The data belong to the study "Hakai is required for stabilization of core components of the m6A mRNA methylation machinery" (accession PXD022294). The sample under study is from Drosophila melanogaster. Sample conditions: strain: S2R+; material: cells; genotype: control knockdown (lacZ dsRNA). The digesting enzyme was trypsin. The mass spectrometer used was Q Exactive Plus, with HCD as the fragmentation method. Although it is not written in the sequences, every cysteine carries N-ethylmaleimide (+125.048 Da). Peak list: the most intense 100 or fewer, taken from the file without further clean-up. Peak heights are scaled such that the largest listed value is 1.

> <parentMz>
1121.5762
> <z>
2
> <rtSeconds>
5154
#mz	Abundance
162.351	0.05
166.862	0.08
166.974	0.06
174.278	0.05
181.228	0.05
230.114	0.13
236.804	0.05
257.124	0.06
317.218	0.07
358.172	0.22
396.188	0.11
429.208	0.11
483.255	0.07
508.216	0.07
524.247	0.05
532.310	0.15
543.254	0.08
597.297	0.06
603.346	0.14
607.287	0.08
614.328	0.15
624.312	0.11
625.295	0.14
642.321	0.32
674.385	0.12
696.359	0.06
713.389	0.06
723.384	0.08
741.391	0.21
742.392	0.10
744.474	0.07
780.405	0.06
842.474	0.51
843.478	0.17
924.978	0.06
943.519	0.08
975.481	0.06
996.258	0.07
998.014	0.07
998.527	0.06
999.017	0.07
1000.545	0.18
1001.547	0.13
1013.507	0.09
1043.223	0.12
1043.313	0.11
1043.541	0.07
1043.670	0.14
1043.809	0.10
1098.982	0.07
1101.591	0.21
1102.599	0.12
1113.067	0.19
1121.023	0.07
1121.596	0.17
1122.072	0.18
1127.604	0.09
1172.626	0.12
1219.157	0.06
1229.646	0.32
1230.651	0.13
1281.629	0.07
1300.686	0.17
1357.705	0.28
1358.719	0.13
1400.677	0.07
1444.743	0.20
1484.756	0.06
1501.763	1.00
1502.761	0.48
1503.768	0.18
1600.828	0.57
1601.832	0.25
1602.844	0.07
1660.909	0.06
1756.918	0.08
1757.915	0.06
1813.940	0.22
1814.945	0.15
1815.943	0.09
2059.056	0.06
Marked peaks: y(3) +AVK = 317.218 | y(5) +SQ = 532.310 | y(6) +A = 603.346 | y(7) +A = 674.385 | y(9) +PA = 842.474 | y(10) +T = 943.519 | y(11) +G = 1000.545 | y(12) +T = 1101.591 | y(13) +A = 1172.626 | y(14) +G = 1229.646 | y(15) +A = 1300.686 | y(16) +G = 1357.705 | y(17) +S = 1444.743 | y(18) +G = 1501.763 | y(19) +V = 1600.828 | y(21) +GV = 1756.918 | y(22) +G = 1813.940 | b(2) +TQ = 230.114 | b(3) +Q = 358.172 | b(4) +A = 429.208 | b(6) +GG = 543.254 | b(7) +V = 642.321 | b(8) +V = 741.391 | b(12) = 1013.507 | b(17) = 1400.677 | y(24)-H2O++ = 998.014 | b(7)-H2O = 624.312 | b(7)-NH3 = 625.295 | b(8)-H2O = 723.384 | b(9)-H2O = 780.405 | b(16)-H2O = 1281.629 | a(7) = 614.328 | parent-NH3++ = 1113.067 | int QQ = 257.124 | b(8) 13C = 742.392 | y(9) 13C = 843.478 | y(11) 13C = 1001.547 | y(12) 13C = 1102.599 | y(14) 13C = 1230.651 | y(16) 13C = 1358.719 | y(18) 13C = 1502.761 | y(18) 13C2 = 1503.768 | y(19) 13C = 1601.832 | y(19) 13C2 = 1602.844 | y(21) 13C = 1757.915 | y(22) 13C = 1814.945 | y(22) 13C2 = 1815.943
Match: TQQAGGVVGSGAGATGTPAAASQAVK (0.99)
Modified residues: none
Calculated mass: 2241.1349 Da
Mass error: +1.3 ppm
Intensity explained: 77%
From protein: HECT-type E3 ubiquitin transferase (HUWE1, X2JF73)
Position in protein: 904-929
Precursor neutral mass: 2241.138 Da
Residues the ladder does not order: T1-Q2, P18-A19, S22-Q23, A24-K26